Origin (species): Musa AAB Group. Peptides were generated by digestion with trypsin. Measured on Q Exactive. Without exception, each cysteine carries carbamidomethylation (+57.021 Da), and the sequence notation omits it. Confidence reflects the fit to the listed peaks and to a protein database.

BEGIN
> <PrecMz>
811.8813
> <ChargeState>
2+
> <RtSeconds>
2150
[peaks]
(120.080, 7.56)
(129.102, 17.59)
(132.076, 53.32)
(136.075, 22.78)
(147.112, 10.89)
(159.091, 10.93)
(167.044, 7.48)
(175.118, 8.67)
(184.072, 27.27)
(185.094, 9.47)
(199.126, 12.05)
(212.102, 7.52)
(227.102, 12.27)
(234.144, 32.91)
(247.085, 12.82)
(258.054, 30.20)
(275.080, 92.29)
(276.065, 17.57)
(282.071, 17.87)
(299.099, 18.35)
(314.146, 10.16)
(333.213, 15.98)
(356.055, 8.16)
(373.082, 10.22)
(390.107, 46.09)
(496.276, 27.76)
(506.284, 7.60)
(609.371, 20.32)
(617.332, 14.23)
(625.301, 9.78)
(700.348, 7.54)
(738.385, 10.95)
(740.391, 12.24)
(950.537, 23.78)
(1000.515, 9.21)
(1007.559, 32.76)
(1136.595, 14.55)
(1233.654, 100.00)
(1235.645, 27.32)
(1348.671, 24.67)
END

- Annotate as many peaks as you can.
  y1 +K at 147.112, y2 +S at 234.144, y3 +V at 333.213, y4 +Y at 496.276, y8 at 950.537, y9 +G at 1007.559, y10 +E at 1136.595, y11 +P at 1233.654, y11^2 at 617.332, y12 +D at 1348.671, b2 +NC at 275.080, b3 +D at 390.107, y1-H2O at 129.102, b2-NH3 at 258.054, b3-NH3 at 373.082, a2 at 247.085, PE internal at 227.102, CD internal at 276.065, PEGPLM internal at 625.301, imm. Y at 136.075

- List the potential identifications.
  NCDPEGPLMLYVSK (0.99)

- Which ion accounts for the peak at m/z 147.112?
  The signal at m/z 147.112 corresponds to y1, namely the last residue (K), charge 1+.